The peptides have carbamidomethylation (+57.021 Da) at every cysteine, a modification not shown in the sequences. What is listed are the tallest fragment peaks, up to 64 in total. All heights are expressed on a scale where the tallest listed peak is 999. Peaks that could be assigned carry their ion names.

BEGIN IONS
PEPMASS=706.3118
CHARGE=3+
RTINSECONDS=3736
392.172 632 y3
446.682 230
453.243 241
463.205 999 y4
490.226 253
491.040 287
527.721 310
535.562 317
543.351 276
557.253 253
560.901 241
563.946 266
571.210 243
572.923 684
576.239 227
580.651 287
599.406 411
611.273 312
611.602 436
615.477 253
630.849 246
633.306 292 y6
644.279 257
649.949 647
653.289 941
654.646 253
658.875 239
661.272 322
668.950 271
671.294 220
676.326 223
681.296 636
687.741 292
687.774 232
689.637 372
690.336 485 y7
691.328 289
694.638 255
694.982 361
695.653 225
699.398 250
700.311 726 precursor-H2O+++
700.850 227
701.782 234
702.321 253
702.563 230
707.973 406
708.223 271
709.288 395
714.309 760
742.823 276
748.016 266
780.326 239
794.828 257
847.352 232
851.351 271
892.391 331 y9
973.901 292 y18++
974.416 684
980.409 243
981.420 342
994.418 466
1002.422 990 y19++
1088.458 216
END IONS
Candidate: IGDDLSVSTWLSDGAVAGCR + a calcium ion in place of two protons (+37.947 Da) (site open), probability 40%
Observed mass: 2115.914 Da

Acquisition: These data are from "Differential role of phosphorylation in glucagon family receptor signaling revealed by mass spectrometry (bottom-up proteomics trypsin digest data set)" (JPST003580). The sample was sourced from Homo sapiens. Conditions of this sample: strain: FreeStyle 293-F; material: cells; treatment: glucagon (1-29); dose: 1 µM; time: 10 min. Protease used: trypsin.